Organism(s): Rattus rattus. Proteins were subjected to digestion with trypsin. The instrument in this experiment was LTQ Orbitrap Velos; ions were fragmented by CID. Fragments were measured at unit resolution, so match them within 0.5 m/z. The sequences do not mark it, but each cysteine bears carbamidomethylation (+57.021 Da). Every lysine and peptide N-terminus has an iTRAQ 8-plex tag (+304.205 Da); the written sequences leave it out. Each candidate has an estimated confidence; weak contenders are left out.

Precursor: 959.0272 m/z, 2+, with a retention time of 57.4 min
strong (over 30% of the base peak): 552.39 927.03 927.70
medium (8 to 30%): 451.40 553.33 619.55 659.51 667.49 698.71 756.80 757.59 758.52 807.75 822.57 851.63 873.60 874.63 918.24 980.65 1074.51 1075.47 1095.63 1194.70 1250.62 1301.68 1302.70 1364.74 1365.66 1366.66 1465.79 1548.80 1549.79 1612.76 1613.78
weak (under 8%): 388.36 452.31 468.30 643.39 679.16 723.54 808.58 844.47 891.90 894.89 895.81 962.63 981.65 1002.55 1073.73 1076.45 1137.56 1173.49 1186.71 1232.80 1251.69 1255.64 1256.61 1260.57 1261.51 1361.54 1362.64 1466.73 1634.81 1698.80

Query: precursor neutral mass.
1916.040 Da, the result of (m/z minus 1.00728) times 2.

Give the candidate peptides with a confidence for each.
#1 M(+15.99)TGLVDEAIDTK: confident, 99%

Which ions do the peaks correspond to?
y1+ = 451.40 | y2+ = 552.39 | y3+ = 667.49 | y5+ = 851.63 | y6+ = 980.65 | y7+ = 1095.63 | y8+ = 1194.70 | y10+ = 1364.74 | y11+ = 1465.79 | b4+ = 723.54 | b5+ = 822.57 | b8+ = 1137.56 | b9+ = 1250.62 | b10+ = 1365.66 | y6-H2O+ = 962.63 | b9-H2O+ = 1232.80 | y6+ isotope = 981.65 | b9+ isotope = 1251.69 | b10+ isotope = 1366.66

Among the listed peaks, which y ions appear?
y1, y2, y3, y5, y6, y7, y8, y10 and y11.